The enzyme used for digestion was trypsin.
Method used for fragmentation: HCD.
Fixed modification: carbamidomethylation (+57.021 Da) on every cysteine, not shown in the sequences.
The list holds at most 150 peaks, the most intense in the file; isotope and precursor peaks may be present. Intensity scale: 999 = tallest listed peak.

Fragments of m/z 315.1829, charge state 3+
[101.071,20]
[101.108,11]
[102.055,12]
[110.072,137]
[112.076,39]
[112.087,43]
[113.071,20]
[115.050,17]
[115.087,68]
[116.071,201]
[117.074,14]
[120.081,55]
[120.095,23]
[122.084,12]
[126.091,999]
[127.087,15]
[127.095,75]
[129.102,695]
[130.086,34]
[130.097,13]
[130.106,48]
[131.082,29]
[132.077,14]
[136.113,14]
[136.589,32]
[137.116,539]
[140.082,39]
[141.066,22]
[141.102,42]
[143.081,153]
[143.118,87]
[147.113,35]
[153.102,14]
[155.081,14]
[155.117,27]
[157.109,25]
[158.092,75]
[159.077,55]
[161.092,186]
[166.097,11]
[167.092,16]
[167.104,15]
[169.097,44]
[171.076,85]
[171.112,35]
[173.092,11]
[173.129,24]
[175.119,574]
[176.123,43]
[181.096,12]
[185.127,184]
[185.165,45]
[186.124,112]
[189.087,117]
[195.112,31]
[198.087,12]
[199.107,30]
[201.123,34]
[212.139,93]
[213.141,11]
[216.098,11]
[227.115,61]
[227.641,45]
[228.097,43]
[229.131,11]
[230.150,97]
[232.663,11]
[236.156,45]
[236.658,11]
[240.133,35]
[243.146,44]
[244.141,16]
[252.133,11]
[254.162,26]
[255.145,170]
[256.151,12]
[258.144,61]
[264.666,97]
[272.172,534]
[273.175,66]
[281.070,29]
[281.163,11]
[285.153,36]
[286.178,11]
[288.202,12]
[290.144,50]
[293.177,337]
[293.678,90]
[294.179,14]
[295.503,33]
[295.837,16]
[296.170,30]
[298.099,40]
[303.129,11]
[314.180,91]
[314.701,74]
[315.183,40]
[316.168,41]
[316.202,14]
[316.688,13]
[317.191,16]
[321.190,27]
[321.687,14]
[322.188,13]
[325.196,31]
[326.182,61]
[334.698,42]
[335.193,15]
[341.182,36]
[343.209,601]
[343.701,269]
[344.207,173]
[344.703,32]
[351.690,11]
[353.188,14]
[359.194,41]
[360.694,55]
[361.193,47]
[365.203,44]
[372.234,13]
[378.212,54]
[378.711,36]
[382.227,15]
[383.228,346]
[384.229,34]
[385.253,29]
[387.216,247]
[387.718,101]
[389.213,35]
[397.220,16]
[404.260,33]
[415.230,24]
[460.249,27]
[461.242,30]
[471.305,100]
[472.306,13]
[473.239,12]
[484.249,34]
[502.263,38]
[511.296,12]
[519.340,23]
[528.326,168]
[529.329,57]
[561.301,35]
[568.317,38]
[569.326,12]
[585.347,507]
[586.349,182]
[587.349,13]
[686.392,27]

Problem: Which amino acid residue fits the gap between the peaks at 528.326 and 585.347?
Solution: Measured gap 57.021 versus residue mass 57.021: a match to glycine (G).

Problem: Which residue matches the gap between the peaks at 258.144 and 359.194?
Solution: A gap of 101.050 fits threonine (T), residue mass 101.048.

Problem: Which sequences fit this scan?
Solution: (+42.01)-KSTGGKAPR, 99%

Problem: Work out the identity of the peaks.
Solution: 101.108 = Imm-K, 112.087 = Imm-R-NH3, 115.050 = internal GG, 131.082 = internal TG-CO, 136.589 = y2++, 141.066 = internal TG-H2O, 141.102 = internal AP-CO, 143.118 = a1+, 157.109 = y1-H2O+, 158.092 = y1-NH3+, 159.077 = internal TG, 161.092 = internal ST-CO, 169.097 = internal AP, 171.076 = internal ST-H2O, 171.112 = b1+, 175.119 = y1+, 176.123 = y1+ 13C, 186.124 = internal GK, 189.087 = internal ST, 198.087 = internal TGG-H2O, 216.098 = internal TGG, 227.641 = y4-NH3++, 230.150 = a2+, 236.156 = y4++, 236.658 = y4++ 13C, 240.133 = b2-H2O+, 243.146 = internal GGK, 254.162 = y2-H2O+, 255.145 = y2-NH3+, 256.151 = y2-NH3+ 13C, 258.144 = b2+, 264.666 = y5++, 272.172 = y2+, 273.175 = y2+ 13C, 293.177 = y6++, 293.678 = y6++ 13C, 294.179 = y6++ 13C2, 303.129 = internal STGG, 314.180 = internal GGKA, 315.183 = precursor+++, 325.196 = y3-H2O+, 326.182 = y3-NH3+, 334.698 = y7-H2O++, 341.182 = b3-H2O+, 343.209 = y3+, 343.701 = y7++, 359.194 = b3+, 378.212 = y8-H2O++, 378.711 = y8-H2O++ 13C, 387.216 = y8++, 387.718 = y8++ 13C, 471.305 = y4+, 472.306 = y4+ 13C, 473.239 = b5+, 511.296 = y5-NH3+, 528.326 = y5+, 529.329 = y5+ 13C, 568.317 = y6-NH3+, 569.326 = y6-NH3+ 13C, 585.347 = y6+, 586.349 = y6+ 13C, 587.349 = y6+ 13C2, 686.392 = y7+

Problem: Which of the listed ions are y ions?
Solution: y1, y2, y3, y4, y5, y6, y7 and y8.

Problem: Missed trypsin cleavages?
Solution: The peptide has 2, after K1 and K6.

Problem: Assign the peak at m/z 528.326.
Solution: What appears at m/z 528.326 is y5+, namely the last 5 residues (GKAPR), charge 1+.

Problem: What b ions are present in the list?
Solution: b1, b2, b3 and b5.